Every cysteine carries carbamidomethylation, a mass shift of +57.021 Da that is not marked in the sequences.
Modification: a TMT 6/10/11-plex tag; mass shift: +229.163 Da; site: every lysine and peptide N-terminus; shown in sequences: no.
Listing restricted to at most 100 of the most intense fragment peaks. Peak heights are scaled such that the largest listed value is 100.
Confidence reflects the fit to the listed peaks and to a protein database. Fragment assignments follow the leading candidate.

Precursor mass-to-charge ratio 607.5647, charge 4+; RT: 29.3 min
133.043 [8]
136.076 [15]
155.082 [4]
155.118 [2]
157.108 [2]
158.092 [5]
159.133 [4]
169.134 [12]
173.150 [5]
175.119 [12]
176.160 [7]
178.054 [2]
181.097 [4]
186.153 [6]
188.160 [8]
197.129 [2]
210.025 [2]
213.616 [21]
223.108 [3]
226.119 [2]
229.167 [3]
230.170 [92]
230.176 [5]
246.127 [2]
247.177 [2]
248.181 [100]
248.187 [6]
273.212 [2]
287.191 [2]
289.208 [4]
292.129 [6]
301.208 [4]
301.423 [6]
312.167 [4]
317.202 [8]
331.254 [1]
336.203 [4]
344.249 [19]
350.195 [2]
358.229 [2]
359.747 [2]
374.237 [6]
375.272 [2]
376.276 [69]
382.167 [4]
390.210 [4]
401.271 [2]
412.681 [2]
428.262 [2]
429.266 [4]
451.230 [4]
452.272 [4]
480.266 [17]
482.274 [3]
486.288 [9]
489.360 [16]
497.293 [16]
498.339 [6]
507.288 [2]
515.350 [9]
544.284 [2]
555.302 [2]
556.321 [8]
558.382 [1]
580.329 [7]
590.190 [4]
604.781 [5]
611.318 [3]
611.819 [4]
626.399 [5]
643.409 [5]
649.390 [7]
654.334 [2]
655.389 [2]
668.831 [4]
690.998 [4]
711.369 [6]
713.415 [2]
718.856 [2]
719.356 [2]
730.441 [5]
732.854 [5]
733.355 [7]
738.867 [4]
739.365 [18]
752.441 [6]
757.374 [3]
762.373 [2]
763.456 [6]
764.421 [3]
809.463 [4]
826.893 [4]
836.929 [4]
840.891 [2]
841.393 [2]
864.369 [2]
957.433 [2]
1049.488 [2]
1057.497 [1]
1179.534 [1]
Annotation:
376.28	y1 +K
374.24	y4^2+ +SQR
482.27	y6^2+ +SE
611.32	y8^2+ +EE
668.83	y9^2+ +D
317.20	b1 +S
480.27	b2 +Y
739.37	b4 +QM
732.85	b10^2+
840.89	b12^2+ +SE
515.35	y2-NH3
643.41	y3-NH3
730.44	y4-NH3
289.21	a1
452.27	a2
580.33	a3
711.37	a4
136.08	immonium Y
230.17	intact tag
611.82	y8^2+ 13C
733.36	b10^2+ 13C
841.39	b12^2+ 13C
Likeliest peptide: SYQMPVRDEESESQRK
Match confidence: 99%
Close rivals: none in contention
Modifications: only the fixed ones
Intensity explained: 40%
Protein match: Protein phosphatase 1 regulatory subunit 12C (Ppp1r12c, Q3UMT1)
Residues: 532-547
Taxon: Mus musculus
Observed mass: 2426.230 Da
Stretches of unproven order: Q3-M4, P5-R7, S11-E12, S13-R15

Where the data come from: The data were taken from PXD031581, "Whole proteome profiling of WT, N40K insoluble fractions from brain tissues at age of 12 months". Derived from Mus musculus. Conditions of this sample: run type: fraction series; material: hippocampus; time: 12 months of age; extract: RIPA-insoluble fraction (8 M urea, 2% SDS); tmt mix: wild type and N40K transgenic; fraction: 35. Cleaved with trypsin. Instrument = Q Exactive HF; fragmentation = HCD.